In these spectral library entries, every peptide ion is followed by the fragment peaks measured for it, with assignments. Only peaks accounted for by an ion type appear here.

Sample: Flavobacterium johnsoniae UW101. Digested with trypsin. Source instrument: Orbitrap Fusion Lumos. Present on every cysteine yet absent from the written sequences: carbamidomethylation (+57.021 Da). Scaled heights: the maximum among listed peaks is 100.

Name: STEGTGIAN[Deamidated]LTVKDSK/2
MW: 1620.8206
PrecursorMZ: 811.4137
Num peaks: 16
147.112 100 y1
161.091 43 a2
171.075 88 b2-H2O
189.086 54 b2
234.143 76 y2
300.118 44 b3-H2O
300.154 33 IAN[Deamidated] internal
349.170 57 y3
444.244 25 y8-H2O++
477.266 73 y4
677.376 46 y6
790.464 42 y7
905.490 59 y8
976.524 78 y9
1146.628 33 y11
1388.683 24 b14
Estimated confidence: very strong, 99%

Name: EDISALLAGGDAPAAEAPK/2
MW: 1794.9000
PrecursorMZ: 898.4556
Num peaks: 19
147.112 23 y1
244.165 50 y2
245.076 34 b2
254.148 26 ISA-H2O internal
272.158 35 ISA internal
284.122 22 DAP internal
315.201 53 y3
358.159 46 b3
369.176 74 PAAE internal
385.243 28 ISAL internal
440.211 43 PAAEA internal
498.218 32 b5-H2O
516.227 31 b5
629.313 32 b6
683.370 60 y7
754.409 46 y8
983.473 100 y11
1054.510 76 y12
1167.594 71 y13
Estimated confidence: very strong, 99%